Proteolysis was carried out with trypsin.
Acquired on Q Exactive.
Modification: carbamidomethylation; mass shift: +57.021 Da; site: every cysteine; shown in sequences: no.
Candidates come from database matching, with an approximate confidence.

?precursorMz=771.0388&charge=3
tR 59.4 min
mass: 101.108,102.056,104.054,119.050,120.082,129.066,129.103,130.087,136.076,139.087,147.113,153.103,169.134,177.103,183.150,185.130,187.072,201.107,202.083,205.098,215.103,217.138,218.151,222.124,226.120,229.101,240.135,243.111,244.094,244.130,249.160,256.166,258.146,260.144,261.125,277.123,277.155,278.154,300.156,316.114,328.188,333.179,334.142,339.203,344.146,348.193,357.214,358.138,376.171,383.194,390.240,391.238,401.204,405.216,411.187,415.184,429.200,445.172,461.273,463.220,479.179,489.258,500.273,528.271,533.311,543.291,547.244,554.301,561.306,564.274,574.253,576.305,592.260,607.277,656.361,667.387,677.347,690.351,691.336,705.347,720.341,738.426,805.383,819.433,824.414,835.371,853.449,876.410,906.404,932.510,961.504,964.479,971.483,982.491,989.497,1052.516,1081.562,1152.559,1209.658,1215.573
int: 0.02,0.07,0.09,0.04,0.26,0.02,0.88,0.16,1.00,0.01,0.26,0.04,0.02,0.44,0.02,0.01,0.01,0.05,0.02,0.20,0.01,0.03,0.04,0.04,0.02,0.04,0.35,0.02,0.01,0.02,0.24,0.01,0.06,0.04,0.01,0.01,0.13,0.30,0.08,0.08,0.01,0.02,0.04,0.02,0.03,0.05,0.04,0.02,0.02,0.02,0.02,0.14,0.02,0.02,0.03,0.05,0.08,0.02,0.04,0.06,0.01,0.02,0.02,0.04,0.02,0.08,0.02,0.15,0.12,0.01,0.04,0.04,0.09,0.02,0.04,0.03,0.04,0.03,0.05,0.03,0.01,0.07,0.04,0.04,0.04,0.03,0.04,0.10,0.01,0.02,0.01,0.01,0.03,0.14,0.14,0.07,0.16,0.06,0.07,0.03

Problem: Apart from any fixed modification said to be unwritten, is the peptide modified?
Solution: Negative.

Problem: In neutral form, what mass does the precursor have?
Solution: Evaluating 3 × (m/z − 1.00728) gives 2310.095 Da.

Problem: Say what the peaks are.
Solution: 147.11 is y1 +K, 218.15 is y2 +A, 333.18 is y3 +D, 461.27 is y4 +K, 576.31 is y5 +D, 677.35 is y6 +T, 824.41 is y7 +F, 1052.52 is y9 +PM, 1215.57 is y10 +Y, 277.16 is b2 +YL, 129.10 is y1-H2O, 130.09 is y1-NH3, 249.16 is a2, 328.19 is internal-DVL, 358.14 is internal-NQD, 376.17 is internal-PMF, 445.17 is internal-SNQD, 720.34 is internal-PMFTDK, 101.11 is imm. K, 104.05 is imm. M, 120.08 is imm. F, 136.08 is imm. Y

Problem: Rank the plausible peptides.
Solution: YLYSNQDVLYPMFTDKDAK, 99%
Looks chimeric with: GFEKVEDALYLMK, 2+, precursor 771.90. Ions: 205.10 is b2, 278.15 is y2, 334.14 is b3, 391.24 is y3, 554.30 is y4, 561.31 is b5, 667.39 is y5, 690.35 is b6, 738.43 is y6, 853.45 is y7, 876.41 is b8, 982.49 is y8, 989.50 is b9, 1081.56 is y9, 1152.56 is b10, 1209.66 is y10